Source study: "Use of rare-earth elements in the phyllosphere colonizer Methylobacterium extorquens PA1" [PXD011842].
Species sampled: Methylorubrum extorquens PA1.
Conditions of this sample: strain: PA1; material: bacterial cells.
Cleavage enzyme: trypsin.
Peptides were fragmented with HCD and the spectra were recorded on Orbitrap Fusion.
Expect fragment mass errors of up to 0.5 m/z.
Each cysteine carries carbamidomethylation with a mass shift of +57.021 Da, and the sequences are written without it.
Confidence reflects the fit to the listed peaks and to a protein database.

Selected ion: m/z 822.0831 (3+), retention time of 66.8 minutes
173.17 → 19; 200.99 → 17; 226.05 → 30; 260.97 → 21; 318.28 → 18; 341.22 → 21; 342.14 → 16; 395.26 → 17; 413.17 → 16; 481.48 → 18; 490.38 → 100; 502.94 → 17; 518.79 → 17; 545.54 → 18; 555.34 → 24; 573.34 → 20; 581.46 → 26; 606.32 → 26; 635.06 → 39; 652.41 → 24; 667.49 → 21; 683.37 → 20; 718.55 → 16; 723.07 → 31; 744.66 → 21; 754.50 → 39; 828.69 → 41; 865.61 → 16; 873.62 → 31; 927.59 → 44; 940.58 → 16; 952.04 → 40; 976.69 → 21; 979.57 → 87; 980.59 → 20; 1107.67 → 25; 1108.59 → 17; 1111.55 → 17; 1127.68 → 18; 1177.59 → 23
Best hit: ISELTAAGATLTVEGAPQAGSGSYGR 0.90
Calculated monoisotopic mass: 2463.2241 Da; Share of listed intensity explained: 36%; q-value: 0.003; Measured neutral mass: 2463.227 Da
Assignments: 490.38: y10^2; 979.57: y10; 952.04: y21-18^2; 754.50: y8; 1107.67: y12; 683.37: y7; 980.59: y10 iso1; 173.17: a2; 1108.59: y12 iso1; 395.26: y3